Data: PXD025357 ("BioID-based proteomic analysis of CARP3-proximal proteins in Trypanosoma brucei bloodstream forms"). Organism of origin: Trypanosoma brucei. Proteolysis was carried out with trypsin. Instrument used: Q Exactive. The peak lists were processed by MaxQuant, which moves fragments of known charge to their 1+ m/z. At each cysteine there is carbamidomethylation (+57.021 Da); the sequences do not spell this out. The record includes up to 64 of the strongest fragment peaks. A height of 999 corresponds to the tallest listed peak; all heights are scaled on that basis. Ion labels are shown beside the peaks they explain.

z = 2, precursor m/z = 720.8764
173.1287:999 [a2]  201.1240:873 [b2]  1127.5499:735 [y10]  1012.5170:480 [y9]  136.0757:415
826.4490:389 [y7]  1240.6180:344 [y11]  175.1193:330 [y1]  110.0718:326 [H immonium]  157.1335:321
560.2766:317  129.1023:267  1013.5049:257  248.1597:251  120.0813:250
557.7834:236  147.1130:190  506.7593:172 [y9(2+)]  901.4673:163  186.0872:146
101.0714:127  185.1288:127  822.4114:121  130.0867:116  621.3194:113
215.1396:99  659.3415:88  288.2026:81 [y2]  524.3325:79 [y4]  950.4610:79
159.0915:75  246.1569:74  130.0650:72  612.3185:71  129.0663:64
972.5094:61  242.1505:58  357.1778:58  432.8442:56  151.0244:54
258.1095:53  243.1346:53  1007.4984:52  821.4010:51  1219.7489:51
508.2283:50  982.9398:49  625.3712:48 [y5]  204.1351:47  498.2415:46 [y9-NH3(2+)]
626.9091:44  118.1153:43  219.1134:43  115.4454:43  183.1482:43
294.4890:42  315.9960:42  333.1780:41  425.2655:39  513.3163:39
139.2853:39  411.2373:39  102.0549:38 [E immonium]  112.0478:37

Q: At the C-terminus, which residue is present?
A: Arginine [R].

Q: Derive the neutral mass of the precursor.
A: Using (m/z − 1.00728) × 2, the mass is 1439.738 Da.

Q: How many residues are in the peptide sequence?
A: 13 amino acid residues.

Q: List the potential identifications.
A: SILDGESNTHVIR
Chance of being right: 99%

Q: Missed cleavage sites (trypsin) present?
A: There are none.

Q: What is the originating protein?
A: Serine/threonine-protein phosphatase (Tb11.01.8740, Q380Z0), residues 31 to 43.

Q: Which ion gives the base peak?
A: The ion at m/z 173.1287 is a2, corresponding to the first 2 residues (SI), charge 1+, minus CO.